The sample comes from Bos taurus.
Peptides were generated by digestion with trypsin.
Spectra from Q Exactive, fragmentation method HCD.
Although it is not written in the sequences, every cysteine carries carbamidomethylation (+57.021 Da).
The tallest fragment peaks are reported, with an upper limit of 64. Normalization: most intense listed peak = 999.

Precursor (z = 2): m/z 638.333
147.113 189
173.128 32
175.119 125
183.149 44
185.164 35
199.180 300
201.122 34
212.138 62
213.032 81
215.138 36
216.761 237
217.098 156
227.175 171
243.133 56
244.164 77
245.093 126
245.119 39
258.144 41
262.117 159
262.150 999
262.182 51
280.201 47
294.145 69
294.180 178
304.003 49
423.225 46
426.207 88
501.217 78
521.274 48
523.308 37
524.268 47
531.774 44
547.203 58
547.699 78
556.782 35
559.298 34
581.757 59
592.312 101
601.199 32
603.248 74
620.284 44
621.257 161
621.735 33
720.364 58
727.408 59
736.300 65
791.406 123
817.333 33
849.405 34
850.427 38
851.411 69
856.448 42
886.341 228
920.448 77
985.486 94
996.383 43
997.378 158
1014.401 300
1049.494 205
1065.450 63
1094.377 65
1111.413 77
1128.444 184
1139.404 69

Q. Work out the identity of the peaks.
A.
y1 147.113
a2 199.180
b2 227.175
y2 294.145
y4 521.274
y5 592.312
y6 720.364
y7-CH4SO 727.408
y7 791.406
y8-CH4SO 856.448
y8 920.448
y9-CH4SO 985.486
y9 1049.494

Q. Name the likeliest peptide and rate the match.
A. LLEEAQANIM[Oxidation]K
Conf.: firm

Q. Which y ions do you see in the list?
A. y1, y2, y4, y5, y6, y7, y8 and y9.

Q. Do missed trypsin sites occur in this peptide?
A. Zero missed sites.